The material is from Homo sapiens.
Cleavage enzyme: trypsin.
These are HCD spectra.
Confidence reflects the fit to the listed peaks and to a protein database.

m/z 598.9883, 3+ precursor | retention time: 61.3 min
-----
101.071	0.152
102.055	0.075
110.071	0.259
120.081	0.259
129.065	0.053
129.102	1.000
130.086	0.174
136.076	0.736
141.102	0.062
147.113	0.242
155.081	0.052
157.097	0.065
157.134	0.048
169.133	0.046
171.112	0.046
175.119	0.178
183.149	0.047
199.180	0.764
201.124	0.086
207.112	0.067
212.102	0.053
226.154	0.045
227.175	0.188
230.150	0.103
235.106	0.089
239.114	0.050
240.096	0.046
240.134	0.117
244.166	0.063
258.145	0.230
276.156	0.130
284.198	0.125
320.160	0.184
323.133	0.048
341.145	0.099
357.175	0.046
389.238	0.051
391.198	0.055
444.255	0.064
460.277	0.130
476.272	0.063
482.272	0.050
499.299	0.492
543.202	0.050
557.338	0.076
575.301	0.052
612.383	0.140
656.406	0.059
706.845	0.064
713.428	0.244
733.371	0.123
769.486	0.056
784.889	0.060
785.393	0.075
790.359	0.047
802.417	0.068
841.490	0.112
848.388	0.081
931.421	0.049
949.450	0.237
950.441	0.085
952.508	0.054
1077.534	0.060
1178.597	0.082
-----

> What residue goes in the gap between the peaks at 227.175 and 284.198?
Difference 57.023, in line with glycine (G) (residue mass 57.021).

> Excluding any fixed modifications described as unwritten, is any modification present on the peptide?
No, none to report.

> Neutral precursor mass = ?
A neutral mass of 1793.943 Da follows from (m/z − 1.00728) × 3.

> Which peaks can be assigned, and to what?
mz,ion
147.113,y1+
276.156,y2+
389.238,y3+
460.277,y4+
575.301,y5+
733.371,y7+
848.388,y8+
949.450,y9+
1077.534,y10+
1178.597,y11+
706.845,y13++
784.889,y15++
227.175,b2+
284.198,b3+
129.102,y1-H2O+
130.086,y1-NH3+
258.145,y2-H2O+
931.421,y9-H2O+
199.180,a2+
157.097,int GV
171.112,int IG
207.112,int YA-CO
230.150,int TK
235.106,int YA
320.160,int GVY
391.198,int GVYA
102.055,E immonium
136.076,Y immonium
785.393,y15++ M+1

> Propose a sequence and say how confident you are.
IIGVYATKTDGTDAIEK [99%]

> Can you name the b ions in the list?
b2 and b3.